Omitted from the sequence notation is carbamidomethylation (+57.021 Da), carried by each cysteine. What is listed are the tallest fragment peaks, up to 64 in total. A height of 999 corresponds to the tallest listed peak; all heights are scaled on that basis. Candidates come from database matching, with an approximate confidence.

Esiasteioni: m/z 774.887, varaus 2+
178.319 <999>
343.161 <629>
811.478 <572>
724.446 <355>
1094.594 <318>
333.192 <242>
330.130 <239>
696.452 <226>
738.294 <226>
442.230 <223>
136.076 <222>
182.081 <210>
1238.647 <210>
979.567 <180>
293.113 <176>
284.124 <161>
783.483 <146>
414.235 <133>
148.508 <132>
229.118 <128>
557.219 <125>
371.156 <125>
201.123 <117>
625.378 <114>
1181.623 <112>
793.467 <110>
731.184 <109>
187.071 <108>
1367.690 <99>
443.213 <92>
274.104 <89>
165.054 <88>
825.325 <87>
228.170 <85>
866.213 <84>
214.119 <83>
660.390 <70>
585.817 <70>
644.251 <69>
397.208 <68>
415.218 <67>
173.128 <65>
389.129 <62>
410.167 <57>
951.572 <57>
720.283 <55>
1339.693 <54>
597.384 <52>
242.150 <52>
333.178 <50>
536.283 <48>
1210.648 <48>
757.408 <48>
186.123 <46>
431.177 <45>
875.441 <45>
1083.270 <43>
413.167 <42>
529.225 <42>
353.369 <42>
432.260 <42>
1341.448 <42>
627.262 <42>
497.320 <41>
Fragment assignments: 136.076 imm(Y); 182.081 y1; 274.104 internal-ADS; 284.124 internal-PAD; 293.113 y2-H2O; 371.156 internal-SPAD; 389.129 internal-DSGE; 497.320 b4; 557.219 internal-PADSGE; 597.384 a5; 625.378 b5; 696.452 a6; 720.283 y7-H2O; 724.446 b6; 738.294 y7; 783.483 a7; 793.467 b7-H2O; 811.478 b7; 825.325 y8; 951.572 a9; 979.567 b9; 1094.594 b10; 1181.623 b11; 1210.648 a12; 1238.647 b12; 1339.693 a13; 1367.690 b13
Interpretation: LRLNQVSPADSGEY, near certain, 99%
Modifications: none | Calculated monoisotopic mass: 1547.7580 Da | Share of listed intensity explained: 48% | Bonds covered: 9 of 13 | Protein: Basement membrane-specific heparan sulfate proteoglycan core protein (HSPG2, P98160) | Protein positions: 2878-2891 | Taxon: Homo sapiens | Order taken from the database: L1-N4, P8-A9

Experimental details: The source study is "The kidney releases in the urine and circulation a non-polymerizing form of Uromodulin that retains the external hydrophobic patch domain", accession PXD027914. The sample analysed here came from Homo sapiens. Conditions of this sample: method: Orbitrap Fusion Lumos, chymotrypsin digest, EThcD. The peptides result from digestion with chymotrypsin. These are HCD spectra.